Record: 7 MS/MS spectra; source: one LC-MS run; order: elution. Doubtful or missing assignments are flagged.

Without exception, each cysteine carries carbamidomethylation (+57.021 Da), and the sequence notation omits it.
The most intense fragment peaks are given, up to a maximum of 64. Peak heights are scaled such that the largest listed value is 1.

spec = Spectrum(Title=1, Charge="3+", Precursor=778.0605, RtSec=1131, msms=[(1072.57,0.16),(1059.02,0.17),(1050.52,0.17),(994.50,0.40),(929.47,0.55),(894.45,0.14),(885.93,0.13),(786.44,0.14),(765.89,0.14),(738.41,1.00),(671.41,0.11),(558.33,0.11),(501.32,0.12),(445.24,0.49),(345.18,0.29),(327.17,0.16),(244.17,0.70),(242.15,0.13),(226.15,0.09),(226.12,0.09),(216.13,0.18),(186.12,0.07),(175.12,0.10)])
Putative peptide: SKESLQEAGKSDANTDLIGGSPK
Estimated probability: 90%
Matched intensity: 67%; Bonds covered: 10 of 22
Fragment annotation:
186.12: int(GK)
216.13: b2
226.15: y2-H2O
242.15: int(LQ)
244.17: y2
327.17: b3-H2O
345.18: b3
445.24: y5
558.33: y6
671.41: y7
765.89: y16++
786.44: y8
885.93: y18-NH3++
894.45: y18++
994.50: y20++
1050.52: y21-NH3++
1059.02: y21++
1072.57: y11

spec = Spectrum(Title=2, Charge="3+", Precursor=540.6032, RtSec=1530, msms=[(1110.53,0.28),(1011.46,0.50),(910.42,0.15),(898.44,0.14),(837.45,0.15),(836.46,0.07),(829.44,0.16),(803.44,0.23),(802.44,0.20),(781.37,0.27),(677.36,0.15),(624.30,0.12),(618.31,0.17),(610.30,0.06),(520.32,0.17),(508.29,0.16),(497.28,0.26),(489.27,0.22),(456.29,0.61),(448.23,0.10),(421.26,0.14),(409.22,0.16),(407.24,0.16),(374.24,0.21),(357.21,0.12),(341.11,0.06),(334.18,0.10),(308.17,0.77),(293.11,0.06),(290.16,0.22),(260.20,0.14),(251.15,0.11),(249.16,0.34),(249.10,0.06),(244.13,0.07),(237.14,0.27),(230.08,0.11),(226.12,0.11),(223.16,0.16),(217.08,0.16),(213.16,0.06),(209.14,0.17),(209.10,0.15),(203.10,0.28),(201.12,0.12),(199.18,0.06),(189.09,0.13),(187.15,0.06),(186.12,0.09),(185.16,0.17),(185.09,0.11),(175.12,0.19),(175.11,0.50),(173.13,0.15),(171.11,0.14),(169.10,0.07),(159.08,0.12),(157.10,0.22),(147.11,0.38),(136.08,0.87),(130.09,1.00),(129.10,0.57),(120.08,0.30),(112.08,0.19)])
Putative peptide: TTGLHVTEYEDNLK
Estimated probability: 99%
Matched intensity: 51%; Bonds covered: 11 of 13
Fragment annotation:
129.10: y1-H2O
130.09: y1-NH3
136.08: imm(Y)
147.11: y1
175.11: a2
185.09: b2-H2O
203.10: b2
260.20: y2
308.17: int(GLH)
357.21: y3-NH3
374.24: y3
407.24: int(GLHV)
409.22: int(TGLH)
489.27: y4
618.31: y5
624.30: y10++
781.37: y6
910.42: y7
1011.46: y8
1110.53: y9

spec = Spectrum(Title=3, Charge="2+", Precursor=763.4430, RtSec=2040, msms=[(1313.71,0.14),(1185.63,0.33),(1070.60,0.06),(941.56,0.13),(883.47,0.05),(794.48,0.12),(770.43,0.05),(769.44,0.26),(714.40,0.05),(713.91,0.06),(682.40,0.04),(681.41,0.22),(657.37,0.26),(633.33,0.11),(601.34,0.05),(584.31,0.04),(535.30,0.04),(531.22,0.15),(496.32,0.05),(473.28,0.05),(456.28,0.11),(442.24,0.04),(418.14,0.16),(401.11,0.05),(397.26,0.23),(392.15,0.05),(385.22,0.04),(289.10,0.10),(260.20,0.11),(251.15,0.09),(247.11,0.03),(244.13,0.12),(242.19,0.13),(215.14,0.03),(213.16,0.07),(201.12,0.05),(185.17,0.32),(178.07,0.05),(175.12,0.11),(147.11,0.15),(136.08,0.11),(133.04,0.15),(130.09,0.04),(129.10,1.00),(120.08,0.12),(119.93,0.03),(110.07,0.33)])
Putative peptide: VLKDEFLGQVHLK
Estimated probability: 99%
Matched intensity: 70%; Bonds covered: 11 of 12
Fragment annotation:
110.07: imm(H)
120.08: imm(F)
129.10: y1-H2O
130.09: y1-NH3
147.11: y1
185.17: a2
213.16: b2
242.19: y2-H2O
244.13: int(KD)
251.15: int(HL)
260.20: y2
392.15: int(DEF)
397.26: y3
456.28: b4
496.32: y4
584.31: y10-H2O++
657.37: y11++
681.41: y6
713.91: y12++
794.48: y7
941.56: y8
1070.60: y9
1185.63: y10
1313.71: y11

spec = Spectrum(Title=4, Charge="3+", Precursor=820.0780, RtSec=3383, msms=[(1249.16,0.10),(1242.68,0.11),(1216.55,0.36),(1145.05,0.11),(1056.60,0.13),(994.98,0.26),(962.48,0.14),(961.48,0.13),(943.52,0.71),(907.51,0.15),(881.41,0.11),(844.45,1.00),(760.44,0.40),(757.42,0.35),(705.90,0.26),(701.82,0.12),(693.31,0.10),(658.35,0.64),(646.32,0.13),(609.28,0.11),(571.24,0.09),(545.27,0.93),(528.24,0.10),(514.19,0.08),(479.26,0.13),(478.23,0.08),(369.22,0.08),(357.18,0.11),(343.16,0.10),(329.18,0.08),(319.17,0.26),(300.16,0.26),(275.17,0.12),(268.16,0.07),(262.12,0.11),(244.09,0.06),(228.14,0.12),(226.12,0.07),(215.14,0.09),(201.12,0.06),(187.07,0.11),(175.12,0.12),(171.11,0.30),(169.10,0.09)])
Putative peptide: MGLKDTPTQEDWLVSVLPEGSR
Estimated probability: 90%
Matched intensity: 55%; Bonds covered: 9 of 21
Fragment annotation:
171.11: int(GL)
175.12: y1
187.07: int(EG)
300.16: int(TPT)
319.17: y3
478.23: b9-NH3++
528.24: b5-NH3
571.24: int(PTQED)
646.32: b6
658.35: y6
693.31: b12-NH3++
701.82: b12++
757.42: y7
844.45: y8
943.52: y9
1056.60: y10
1216.55: b11
1242.68: y11

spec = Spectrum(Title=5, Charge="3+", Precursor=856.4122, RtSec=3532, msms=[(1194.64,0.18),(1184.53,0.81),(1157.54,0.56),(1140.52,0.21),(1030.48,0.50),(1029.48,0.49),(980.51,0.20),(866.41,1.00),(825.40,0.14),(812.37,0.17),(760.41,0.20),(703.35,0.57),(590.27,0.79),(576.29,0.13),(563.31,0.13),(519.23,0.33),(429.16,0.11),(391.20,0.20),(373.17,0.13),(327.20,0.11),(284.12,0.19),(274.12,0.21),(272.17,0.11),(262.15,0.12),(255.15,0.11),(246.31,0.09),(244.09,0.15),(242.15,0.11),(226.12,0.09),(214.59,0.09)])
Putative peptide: MVEEHSVLSGDILQYYLACSPR
Estimated probability: 90%
Matched intensity: 71%; Bonds covered: 9 of 21
Fragment annotation:
242.15: int(LQ)
255.15: y2-NH3
272.17: y2
373.17: int(LSGD)
519.23: y4
590.27: y5
703.35: y6
812.37: b7
866.41: y7
1029.48: y8
1030.48: y8 iso1
1140.52: y9-NH3
1157.54: y9
1184.53: b11

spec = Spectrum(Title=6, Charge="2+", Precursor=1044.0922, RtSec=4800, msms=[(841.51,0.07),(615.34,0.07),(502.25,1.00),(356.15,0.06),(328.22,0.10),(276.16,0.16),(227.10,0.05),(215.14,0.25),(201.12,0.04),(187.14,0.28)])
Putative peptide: TLLSFAQGDVLTLLIPEEK
Estimated probability: 90%
Matched intensity: 100%; Bonds covered: 6 of 18
Fragment annotation:
187.14: a2
201.12: int(LS)
215.14: b2
227.10: int(PE)
276.16: y2
328.22: b3
356.15: int(PEE)
502.25: y4
615.34: y5
841.51: y7

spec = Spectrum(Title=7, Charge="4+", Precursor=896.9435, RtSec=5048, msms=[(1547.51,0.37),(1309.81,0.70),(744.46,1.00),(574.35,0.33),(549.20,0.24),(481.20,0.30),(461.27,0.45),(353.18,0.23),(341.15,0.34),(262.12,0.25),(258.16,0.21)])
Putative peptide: WVTFCSAEWPTFNVGWPQDGTFNLGIISQVK
Estimated probability: 60%
Also possible: another sequence or form (40%)
Fragment annotation:
258.16: a2
262.12: int(FN)
341.15: int(PQD)
461.27: y4
574.35: y5
744.46: y7

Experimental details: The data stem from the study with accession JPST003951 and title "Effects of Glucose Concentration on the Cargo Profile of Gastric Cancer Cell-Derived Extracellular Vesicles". Organism: Mus musculus. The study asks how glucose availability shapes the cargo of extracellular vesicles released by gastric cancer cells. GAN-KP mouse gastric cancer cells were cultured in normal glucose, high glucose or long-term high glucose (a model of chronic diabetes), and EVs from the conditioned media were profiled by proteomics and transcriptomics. Sample details: strain: GAN-KP gastric cancer cells; material: extracellular vesicles from conditioned medium. Cleaved with trypsin. Measurements were performed with Q Exactive as the instrument.